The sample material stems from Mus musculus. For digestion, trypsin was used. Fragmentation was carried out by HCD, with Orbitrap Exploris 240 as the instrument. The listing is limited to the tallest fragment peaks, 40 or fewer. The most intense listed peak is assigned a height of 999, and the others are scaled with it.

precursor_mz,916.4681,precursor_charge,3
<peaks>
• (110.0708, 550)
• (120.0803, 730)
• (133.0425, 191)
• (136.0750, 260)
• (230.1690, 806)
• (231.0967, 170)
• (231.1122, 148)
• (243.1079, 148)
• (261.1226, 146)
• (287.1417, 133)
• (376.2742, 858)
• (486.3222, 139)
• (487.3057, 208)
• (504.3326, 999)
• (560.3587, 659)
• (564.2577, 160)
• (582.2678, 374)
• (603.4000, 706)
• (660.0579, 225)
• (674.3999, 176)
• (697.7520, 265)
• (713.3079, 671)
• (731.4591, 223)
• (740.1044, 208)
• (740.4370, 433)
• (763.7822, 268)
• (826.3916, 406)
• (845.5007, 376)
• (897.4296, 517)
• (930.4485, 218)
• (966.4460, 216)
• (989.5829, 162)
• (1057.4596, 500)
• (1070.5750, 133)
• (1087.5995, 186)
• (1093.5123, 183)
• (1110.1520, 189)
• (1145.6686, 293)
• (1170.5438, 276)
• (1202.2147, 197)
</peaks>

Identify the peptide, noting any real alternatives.
#1 (ac)-MIASHMIAC(cam)LFTELNQNQVQK(tmt) | almost certain

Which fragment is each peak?
immonium H (110.0708) | immonium F (120.0803) | immonium C(cam) (133.0425) | tag ion (230.1690) | internal TE (231.0967) | internal NQ (243.1079) | b2 (287.1417) | y1 (376.2742) | y2-H2O (486.3222) | y2-NH3 (487.3057) | y2 (504.3326) | b5-H2O (564.2577) | b5 (582.2678) | y3 (603.4000) | b6 (713.3079) | y4 (731.4591) | b7 (826.3916) | y5 (845.5007) | b8 (897.4296) | b9 (1057.4596) | y7-NH3 (1070.5750) | y7 (1087.5995) | b10 (1170.5438)

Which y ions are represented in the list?
y1, y2, y3, y4, y5 and y7.